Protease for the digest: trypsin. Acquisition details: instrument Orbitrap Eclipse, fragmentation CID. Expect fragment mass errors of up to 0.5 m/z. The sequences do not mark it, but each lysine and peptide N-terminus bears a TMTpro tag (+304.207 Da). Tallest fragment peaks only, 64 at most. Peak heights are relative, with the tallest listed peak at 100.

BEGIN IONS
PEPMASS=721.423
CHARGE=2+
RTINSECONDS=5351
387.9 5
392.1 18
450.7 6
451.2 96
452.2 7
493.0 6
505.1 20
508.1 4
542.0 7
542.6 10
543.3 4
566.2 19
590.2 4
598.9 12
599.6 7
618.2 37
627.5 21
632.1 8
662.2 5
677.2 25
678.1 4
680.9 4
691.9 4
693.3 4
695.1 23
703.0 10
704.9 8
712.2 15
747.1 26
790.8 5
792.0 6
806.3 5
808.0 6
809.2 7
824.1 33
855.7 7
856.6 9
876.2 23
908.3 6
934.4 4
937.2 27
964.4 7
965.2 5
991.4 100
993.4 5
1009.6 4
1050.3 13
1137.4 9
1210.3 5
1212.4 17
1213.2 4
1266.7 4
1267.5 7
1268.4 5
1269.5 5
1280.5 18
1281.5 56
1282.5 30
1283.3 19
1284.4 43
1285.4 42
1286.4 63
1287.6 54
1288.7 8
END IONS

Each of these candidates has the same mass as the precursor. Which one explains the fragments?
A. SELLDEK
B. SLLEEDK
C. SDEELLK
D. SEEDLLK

(B)
The counts of b and y ions that match are 7 for A, 12 for B, 6 for C and 6 for D.

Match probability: 99%
Labelled peaks:
991.4 b6
451.2 y1
618.2 b3
824.1 y4
937.2 y5
747.1 b4
677.2 y3-H2O
876.2 b5
695.1 y3
505.1 b2
566.2 y2
392.1 b1
712.2 p-H2O++
1050.3 y6
452.2 y1 isotope
590.2 a3